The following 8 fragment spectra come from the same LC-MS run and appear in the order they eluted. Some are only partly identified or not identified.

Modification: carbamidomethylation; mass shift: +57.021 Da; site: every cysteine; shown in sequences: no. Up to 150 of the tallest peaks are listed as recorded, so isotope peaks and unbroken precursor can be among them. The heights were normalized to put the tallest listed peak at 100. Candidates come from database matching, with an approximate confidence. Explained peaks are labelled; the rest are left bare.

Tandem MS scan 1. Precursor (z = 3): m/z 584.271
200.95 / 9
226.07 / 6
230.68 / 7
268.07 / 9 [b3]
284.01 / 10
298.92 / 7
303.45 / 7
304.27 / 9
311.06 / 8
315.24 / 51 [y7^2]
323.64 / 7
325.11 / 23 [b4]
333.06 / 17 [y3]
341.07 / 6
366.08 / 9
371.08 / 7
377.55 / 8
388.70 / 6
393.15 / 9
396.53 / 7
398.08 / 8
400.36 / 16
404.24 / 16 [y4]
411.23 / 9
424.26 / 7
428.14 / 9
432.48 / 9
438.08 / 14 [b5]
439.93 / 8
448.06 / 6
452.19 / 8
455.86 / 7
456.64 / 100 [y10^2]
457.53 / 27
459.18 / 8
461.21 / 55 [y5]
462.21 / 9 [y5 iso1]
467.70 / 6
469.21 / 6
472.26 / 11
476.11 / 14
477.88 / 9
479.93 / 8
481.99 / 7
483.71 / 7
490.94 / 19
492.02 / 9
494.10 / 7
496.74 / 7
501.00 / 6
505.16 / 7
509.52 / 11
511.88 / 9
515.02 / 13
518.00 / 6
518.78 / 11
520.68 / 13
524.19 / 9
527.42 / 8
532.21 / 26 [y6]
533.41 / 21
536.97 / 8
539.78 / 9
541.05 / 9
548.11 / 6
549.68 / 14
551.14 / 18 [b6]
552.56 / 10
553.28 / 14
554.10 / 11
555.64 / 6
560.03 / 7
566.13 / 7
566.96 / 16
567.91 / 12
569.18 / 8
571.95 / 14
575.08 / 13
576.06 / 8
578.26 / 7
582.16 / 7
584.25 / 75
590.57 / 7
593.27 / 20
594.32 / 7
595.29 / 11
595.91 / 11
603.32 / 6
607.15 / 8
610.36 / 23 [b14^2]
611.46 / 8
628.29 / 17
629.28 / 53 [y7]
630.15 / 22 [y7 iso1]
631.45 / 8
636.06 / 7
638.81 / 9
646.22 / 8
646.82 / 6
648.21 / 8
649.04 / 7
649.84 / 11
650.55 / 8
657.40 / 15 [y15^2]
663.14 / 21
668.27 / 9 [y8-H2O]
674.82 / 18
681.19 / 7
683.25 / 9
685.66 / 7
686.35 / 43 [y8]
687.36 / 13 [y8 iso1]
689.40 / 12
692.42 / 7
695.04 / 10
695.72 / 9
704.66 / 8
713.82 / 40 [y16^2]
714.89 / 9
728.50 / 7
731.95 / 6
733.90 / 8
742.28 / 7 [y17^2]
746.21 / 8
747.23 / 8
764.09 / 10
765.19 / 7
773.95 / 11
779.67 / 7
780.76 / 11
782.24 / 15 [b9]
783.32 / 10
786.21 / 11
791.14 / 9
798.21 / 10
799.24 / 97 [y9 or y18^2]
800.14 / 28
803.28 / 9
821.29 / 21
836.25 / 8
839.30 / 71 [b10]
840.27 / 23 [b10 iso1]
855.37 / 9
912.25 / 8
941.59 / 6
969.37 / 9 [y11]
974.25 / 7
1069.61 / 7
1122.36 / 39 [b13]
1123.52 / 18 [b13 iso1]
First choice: GPP(ox)GP(ox)P(ox)GSSGP(ox)P(ox)GPAGATGR, uncertain, 60%; else GP(ox)PGP(ox)P(ox)GSSGP(ox)P(ox)GPAGATGR, outside chance, 5%
The site of the modification is ambiguous.

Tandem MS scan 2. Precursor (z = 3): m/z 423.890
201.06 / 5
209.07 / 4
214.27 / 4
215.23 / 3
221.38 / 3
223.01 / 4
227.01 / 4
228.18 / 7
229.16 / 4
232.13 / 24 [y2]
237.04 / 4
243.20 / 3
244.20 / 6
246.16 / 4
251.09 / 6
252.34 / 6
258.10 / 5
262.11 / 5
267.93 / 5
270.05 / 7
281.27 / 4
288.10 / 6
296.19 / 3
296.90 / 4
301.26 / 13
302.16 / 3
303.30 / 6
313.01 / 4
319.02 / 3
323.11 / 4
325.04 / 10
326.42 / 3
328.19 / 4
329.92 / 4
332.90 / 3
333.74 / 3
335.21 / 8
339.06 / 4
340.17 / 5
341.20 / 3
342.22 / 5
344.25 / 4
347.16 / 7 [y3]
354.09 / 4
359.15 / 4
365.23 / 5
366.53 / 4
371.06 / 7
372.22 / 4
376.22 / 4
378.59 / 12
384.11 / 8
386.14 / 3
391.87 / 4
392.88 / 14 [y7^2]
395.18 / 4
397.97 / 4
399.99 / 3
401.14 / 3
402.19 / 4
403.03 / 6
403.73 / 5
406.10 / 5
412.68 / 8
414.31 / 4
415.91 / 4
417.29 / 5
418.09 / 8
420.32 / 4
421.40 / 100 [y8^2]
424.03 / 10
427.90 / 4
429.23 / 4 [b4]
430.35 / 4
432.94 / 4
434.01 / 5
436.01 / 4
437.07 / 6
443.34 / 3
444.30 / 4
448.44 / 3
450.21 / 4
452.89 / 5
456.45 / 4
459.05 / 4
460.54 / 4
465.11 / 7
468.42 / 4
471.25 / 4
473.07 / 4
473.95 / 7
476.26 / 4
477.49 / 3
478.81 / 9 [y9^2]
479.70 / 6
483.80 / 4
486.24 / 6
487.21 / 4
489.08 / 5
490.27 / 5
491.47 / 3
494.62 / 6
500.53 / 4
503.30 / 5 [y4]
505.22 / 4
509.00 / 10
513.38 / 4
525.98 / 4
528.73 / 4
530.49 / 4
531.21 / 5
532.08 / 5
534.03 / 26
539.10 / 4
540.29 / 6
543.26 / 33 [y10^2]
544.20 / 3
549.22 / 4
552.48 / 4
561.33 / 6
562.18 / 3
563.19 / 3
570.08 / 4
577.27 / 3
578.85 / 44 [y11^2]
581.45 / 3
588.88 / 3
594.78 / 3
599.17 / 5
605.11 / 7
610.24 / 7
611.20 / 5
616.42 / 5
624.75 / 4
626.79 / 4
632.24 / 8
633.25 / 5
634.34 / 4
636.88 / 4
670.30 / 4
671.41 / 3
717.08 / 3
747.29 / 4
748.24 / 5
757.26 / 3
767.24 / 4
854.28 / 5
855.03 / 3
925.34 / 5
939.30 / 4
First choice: LAEDGPAIRN(deam)GR, secure, 99%
Molecular formula: C52H88N18O19; Share of listed intensity explained: 26%; Protein: Membrane-associated guanylate kinase, WW and PDZ domain-containing protein 2 (MAGI2, Q86UL8); Protein positions: 1176-1187

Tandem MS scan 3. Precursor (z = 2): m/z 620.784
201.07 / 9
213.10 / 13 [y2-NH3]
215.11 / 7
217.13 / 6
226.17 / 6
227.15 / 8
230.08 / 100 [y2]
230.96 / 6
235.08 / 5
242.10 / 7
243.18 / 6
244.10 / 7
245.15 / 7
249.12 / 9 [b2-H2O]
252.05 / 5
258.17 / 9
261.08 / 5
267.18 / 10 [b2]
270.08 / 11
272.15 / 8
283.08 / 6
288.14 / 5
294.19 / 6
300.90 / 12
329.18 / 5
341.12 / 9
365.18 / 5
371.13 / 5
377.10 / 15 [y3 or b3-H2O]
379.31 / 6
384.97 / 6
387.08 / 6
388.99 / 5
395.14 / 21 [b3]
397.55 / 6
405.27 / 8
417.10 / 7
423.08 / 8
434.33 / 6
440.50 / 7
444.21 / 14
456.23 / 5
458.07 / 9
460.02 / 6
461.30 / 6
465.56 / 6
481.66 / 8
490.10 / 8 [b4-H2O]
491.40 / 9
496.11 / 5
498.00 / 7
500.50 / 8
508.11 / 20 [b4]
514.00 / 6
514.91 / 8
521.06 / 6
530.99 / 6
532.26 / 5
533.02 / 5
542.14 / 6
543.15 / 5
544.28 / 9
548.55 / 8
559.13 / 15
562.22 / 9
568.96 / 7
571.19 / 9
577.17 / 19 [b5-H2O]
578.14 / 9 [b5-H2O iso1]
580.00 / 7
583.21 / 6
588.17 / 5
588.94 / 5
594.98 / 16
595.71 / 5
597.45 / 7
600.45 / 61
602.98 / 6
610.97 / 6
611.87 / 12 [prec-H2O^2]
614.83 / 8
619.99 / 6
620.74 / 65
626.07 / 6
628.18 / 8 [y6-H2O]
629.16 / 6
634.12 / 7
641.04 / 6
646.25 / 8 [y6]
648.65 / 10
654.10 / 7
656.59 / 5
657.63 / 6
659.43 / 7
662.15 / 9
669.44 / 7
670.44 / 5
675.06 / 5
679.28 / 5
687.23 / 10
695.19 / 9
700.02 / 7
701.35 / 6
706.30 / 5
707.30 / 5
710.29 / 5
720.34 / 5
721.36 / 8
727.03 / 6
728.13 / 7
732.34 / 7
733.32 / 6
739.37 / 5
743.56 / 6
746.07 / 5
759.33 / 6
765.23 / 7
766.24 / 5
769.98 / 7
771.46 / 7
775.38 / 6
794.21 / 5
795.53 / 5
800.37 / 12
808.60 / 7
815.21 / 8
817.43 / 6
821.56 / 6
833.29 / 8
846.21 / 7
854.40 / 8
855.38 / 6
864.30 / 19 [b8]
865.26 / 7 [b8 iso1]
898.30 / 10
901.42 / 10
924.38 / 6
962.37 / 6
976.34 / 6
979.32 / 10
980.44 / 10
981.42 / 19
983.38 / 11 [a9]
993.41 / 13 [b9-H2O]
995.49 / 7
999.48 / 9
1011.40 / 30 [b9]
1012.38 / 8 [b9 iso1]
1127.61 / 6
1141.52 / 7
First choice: EHQISPGDFPN, secure, 99%
Molecular formula: C54H77N15O19; Share of listed intensity explained: 25%; Protein: EH domain-containing protein 3 (EHD3, Q9NZN3); Protein positions: 345-355

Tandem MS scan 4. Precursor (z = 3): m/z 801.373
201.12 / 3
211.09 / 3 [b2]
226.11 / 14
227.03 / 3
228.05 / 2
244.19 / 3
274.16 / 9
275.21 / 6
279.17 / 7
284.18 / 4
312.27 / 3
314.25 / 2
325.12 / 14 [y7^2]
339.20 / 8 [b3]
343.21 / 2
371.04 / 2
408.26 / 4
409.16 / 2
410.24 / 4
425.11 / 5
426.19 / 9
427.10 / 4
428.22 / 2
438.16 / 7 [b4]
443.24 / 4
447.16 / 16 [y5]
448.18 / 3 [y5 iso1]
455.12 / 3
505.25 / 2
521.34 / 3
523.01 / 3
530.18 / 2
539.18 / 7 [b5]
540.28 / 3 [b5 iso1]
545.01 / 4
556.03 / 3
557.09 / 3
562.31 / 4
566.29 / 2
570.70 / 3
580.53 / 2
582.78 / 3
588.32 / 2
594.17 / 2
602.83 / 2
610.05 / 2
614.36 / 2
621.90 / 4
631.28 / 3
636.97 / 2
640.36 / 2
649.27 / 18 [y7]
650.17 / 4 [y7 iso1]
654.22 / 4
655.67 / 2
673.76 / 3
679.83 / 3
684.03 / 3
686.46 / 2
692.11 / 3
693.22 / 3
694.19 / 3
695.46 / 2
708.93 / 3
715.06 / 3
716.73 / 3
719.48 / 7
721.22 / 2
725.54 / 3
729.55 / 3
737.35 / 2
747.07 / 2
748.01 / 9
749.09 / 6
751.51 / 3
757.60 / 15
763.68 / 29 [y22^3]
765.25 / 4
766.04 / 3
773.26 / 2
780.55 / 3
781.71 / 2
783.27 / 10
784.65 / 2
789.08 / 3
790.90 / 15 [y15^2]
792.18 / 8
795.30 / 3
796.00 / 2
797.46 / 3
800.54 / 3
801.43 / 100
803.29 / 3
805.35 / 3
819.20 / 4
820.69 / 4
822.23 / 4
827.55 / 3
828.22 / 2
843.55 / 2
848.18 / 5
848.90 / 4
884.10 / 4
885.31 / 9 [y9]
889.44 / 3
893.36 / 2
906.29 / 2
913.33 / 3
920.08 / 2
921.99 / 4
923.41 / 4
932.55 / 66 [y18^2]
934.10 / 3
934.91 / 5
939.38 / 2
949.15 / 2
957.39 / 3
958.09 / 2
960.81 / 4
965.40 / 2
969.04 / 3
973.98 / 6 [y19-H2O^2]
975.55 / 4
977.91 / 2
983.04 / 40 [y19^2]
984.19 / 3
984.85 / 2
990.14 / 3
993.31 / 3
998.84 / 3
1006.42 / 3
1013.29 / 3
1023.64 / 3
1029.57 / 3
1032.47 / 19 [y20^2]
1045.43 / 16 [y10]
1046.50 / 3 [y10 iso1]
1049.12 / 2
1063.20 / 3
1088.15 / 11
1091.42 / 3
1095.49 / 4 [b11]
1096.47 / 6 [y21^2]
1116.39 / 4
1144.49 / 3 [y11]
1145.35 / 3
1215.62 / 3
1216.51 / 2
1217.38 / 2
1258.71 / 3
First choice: IPQVTPADSGEYVCHVSN(deam)GAGSR, probable, 90%
Molecular formula: C100H156N30O37S; Share of listed intensity explained: 36%; Protein: Basement membrane-specific heparan sulfate proteoglycan core protein (HSPG2, P98160); Protein positions: 2587-2609

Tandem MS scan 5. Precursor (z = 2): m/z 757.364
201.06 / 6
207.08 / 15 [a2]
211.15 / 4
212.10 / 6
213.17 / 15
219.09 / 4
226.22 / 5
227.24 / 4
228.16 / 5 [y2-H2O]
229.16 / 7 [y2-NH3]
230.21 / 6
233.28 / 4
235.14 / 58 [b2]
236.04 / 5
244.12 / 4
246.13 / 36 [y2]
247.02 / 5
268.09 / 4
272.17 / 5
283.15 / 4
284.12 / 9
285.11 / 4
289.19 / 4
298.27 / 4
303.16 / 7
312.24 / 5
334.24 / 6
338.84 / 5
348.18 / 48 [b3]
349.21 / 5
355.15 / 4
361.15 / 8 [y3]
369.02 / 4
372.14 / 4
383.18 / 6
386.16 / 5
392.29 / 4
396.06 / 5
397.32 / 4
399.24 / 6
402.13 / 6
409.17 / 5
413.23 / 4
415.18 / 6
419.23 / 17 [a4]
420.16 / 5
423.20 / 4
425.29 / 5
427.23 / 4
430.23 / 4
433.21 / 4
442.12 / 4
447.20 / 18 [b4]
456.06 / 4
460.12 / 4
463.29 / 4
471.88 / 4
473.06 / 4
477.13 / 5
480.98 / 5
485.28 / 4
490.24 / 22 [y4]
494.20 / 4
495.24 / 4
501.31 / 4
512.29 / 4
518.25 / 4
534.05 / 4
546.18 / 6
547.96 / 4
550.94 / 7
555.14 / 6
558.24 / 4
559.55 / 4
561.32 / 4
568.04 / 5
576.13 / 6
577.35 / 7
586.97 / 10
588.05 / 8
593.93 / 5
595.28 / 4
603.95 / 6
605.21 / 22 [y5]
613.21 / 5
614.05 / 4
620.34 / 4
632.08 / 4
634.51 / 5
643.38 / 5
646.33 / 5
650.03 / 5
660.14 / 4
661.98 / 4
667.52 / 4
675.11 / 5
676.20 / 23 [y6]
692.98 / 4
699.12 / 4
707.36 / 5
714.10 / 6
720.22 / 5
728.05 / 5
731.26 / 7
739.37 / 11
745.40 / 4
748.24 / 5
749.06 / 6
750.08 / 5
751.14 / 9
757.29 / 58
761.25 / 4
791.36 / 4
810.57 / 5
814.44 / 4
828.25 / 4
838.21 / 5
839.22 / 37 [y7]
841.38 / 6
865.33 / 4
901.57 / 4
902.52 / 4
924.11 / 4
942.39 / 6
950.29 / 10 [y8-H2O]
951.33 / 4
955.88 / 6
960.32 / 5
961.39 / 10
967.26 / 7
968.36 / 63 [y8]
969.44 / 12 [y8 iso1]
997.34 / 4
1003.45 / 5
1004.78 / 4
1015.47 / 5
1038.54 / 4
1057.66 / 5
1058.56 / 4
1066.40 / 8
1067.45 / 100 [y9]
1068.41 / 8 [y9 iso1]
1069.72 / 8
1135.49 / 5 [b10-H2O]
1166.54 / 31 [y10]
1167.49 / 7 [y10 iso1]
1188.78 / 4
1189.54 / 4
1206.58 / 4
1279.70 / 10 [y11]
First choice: YALVVEYAN(deam)EDAR, secure, 99%
Molecular formula: C67H100N16O24; Share of listed intensity explained: 45%; Protein: Laminin subunit alpha-5 (LAMA5, O15230); Protein positions: 1109-1121

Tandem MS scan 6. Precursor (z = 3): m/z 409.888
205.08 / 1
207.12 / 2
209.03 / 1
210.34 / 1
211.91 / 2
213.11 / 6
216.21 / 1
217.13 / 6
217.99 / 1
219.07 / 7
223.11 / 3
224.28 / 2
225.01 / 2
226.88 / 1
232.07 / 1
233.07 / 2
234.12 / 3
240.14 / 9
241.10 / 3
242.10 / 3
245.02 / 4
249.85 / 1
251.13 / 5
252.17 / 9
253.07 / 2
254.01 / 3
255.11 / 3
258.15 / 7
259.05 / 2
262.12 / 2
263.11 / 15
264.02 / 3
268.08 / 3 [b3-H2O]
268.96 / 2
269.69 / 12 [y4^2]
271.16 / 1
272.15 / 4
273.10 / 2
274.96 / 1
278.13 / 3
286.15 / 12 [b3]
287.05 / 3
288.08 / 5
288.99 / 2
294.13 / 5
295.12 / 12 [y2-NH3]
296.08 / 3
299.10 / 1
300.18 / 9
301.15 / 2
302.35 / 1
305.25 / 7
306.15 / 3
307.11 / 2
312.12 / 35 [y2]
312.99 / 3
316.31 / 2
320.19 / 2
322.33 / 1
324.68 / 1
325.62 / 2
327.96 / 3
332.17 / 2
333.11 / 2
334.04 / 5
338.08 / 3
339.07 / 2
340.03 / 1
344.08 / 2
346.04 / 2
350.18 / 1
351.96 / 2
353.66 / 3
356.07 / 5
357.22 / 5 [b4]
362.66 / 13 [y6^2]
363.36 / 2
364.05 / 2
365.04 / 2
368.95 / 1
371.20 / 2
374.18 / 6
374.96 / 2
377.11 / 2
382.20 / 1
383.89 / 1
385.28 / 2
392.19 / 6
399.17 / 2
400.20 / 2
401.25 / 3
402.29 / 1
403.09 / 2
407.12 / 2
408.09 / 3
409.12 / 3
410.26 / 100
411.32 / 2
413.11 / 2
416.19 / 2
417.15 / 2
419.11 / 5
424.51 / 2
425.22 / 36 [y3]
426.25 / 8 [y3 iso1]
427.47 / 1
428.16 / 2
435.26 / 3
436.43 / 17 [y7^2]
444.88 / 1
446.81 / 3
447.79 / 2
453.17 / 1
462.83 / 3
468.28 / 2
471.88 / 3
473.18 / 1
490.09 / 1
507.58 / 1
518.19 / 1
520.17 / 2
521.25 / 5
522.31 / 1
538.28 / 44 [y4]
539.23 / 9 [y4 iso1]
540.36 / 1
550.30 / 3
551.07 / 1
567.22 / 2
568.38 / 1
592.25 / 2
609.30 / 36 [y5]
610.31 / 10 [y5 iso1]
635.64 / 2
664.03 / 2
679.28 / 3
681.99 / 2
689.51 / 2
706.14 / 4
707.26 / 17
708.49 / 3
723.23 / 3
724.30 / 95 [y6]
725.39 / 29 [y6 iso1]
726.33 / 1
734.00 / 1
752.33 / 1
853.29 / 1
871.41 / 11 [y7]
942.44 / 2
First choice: DGLAFN(deam)ALIHR, probable, 90%
Molecular formula: C55H86N16O16; Share of listed intensity explained: 45%

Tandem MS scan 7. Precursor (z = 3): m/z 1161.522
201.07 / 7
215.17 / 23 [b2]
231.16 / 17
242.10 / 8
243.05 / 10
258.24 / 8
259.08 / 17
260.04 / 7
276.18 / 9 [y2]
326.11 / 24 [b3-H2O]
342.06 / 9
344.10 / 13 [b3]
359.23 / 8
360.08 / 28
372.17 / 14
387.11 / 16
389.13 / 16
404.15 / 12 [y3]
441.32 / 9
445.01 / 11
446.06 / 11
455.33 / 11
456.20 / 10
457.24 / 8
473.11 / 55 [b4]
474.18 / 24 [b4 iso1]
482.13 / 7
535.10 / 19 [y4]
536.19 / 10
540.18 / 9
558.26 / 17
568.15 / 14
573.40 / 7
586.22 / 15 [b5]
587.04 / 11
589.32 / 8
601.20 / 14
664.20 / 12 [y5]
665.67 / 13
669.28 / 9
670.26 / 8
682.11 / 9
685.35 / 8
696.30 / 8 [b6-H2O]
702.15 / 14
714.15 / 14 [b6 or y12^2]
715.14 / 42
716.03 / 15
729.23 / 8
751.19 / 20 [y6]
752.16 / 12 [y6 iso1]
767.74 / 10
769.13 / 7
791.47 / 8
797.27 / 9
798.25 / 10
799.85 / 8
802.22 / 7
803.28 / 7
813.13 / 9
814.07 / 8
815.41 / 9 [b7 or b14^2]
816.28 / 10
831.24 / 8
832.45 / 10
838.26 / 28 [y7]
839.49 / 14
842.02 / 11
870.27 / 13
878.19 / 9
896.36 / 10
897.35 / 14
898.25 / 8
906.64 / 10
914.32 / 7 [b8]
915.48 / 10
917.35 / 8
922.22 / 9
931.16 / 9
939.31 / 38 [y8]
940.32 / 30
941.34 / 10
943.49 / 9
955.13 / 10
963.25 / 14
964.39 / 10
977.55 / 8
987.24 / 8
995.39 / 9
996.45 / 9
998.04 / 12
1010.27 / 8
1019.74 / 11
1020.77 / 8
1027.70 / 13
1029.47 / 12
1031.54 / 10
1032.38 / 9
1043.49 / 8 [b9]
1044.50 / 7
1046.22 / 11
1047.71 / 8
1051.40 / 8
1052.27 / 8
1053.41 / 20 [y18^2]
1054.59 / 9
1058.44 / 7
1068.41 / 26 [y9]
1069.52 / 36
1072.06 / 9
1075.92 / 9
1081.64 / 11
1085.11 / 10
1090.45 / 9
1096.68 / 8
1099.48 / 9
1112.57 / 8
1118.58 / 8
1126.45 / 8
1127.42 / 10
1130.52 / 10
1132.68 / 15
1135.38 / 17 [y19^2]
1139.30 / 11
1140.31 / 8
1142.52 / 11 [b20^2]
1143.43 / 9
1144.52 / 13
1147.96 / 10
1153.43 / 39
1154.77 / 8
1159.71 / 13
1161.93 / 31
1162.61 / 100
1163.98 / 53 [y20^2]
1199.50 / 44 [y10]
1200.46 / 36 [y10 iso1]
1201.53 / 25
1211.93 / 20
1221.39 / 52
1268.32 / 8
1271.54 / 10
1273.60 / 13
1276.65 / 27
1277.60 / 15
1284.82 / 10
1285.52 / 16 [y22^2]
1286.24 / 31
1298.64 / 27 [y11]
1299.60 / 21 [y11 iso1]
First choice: LTEELQTVENGYHDN(deam)PTLEVMETSSEMQEK, uncertain, 55%; else LTEELQTVEN(deam)GYHDNPTLEVMETSSEMQEK, outside chance, 30%
The site of the modification is ambiguous.
Protein: Podocalyxin (PODXL, O00592); Protein positions: 496-525

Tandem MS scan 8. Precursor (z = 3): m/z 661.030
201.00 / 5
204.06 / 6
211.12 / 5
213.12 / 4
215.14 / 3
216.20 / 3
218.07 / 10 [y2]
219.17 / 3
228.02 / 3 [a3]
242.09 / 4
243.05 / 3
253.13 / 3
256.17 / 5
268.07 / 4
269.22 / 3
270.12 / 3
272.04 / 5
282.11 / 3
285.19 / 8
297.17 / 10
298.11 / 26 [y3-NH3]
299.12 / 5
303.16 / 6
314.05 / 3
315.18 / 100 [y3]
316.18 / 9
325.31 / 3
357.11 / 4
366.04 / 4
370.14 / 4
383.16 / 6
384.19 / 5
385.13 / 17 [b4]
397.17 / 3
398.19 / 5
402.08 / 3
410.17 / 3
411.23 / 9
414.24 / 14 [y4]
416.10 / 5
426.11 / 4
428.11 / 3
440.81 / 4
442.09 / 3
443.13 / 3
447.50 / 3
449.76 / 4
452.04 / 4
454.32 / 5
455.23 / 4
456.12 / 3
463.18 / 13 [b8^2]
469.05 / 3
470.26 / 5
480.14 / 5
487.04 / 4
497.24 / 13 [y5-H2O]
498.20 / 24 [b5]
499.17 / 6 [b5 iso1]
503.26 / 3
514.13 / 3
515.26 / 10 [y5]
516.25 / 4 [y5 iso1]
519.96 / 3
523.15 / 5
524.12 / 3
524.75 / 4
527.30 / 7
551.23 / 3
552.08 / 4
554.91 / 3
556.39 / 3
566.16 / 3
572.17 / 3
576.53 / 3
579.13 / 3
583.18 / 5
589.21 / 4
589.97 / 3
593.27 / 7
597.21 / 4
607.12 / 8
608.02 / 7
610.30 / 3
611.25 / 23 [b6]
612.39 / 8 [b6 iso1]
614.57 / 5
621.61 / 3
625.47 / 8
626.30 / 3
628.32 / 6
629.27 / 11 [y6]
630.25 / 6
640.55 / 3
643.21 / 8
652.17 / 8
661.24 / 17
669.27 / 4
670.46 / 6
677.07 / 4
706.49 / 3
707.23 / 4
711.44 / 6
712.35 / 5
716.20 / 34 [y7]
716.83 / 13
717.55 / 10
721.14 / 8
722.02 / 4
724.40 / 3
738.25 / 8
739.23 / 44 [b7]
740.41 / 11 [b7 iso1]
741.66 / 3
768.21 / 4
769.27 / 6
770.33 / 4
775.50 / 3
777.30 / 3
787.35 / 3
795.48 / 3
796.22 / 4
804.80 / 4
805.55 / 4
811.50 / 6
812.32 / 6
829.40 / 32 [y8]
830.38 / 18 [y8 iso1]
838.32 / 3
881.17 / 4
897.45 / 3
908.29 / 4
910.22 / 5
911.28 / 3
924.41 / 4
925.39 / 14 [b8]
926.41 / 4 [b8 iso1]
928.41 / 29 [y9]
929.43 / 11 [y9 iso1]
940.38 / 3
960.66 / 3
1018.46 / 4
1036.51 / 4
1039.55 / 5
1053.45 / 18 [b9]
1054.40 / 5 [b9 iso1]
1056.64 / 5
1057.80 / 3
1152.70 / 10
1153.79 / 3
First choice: SPAQ(deam)ILQWQVLSNTVPAK, probable, 85%; else SPAQILQ(deam)WQVLSNTVPAK, outside chance, 5%
The site of the modification is ambiguous.
Molecular formula: C90H145N23O27; Share of listed intensity explained: 47%; Protein: Kappa-casein (CSN3, P02668); Protein positions: 90-107

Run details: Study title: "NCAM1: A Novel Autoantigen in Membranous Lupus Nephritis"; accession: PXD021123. Species: Homo sapiens. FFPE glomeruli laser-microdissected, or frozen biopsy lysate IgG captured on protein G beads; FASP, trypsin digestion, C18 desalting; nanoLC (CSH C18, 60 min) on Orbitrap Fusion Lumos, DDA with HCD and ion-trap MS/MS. enzyme=trypsin. Precursors were fragmented using HCD; instrument: Orbitrap Fusion Lumos. Expect fragment mass errors of up to 0.5 m/z.